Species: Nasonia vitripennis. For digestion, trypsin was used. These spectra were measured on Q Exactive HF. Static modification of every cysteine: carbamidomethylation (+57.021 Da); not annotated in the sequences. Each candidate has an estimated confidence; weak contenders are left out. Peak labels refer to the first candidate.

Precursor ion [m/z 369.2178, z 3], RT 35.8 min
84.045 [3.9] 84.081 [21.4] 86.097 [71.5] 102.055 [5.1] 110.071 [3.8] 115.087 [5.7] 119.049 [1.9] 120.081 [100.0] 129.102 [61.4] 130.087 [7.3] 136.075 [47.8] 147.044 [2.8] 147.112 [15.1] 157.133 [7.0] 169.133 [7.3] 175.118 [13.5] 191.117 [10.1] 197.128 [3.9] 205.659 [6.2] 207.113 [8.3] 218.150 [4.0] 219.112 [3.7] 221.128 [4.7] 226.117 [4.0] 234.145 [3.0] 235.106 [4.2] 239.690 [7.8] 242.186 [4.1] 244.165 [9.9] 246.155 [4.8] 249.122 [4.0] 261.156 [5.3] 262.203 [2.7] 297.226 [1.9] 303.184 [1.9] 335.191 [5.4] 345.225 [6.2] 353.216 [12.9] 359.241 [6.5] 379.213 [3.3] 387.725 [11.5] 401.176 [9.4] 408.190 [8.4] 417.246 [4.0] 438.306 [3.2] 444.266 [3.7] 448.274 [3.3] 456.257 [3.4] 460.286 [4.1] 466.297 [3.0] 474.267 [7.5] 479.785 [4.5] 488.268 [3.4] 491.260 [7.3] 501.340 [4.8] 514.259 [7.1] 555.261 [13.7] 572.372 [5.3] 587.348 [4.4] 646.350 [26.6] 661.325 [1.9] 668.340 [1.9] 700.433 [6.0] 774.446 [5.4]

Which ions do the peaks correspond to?
immonium F 120.081, immonium L/I 86.097, b6 646.350, immonium K-NH3 84.081, y1 175.118, y7^2 387.725, a2 191.117, y3 359.241, y7 774.446, immonium E 102.055, y2 246.155, y9^2 479.785, b4 460.286, immonium E-H2O 84.045, y8^2 444.266, b2 219.112, y7-NH3^2 379.213

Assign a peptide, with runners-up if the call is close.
{"FALKGETLAR": "99%"}
Probably mixed in: IKPVLFM[Oxidation]NK [z=3] - y1 147.112, b2 242.186, y2 261.156, y3 408.190, b4 438.306, y4 555.261, y5 668.340